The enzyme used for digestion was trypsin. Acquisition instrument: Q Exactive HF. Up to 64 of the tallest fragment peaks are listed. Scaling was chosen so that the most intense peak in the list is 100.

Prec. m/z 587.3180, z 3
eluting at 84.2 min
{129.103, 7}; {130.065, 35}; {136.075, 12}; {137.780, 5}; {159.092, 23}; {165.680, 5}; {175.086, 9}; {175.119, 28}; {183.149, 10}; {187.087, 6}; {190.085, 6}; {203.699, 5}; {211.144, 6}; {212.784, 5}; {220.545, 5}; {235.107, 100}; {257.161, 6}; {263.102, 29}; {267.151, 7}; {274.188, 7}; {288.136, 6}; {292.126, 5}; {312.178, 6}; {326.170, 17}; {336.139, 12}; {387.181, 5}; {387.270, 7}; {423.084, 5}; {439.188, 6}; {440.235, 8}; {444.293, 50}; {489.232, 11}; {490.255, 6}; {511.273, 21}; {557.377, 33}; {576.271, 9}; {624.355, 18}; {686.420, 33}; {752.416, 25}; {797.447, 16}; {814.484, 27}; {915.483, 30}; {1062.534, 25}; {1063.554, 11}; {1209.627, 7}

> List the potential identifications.
IPIDYSWAQELGLVR
Certainty: 99%

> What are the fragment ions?
immonium Y 136.08, immonium W 159.09, y1 175.12, a2 183.15, b2 211.14, y2-NH3 257.16, y2 274.19, int PID 326.17, y3 387.27, y4 444.29, int PIDY 489.23, y5 557.38, y6 686.42, y7-NH3 797.45, y7 814.48
Likely co-fragmented peptide: DFVGMFFYQIAQHR [z=3] - b2 263.10, y2 312.18, y3 440.24, y4 511.27, y5 624.36, y6 752.42, y7 915.48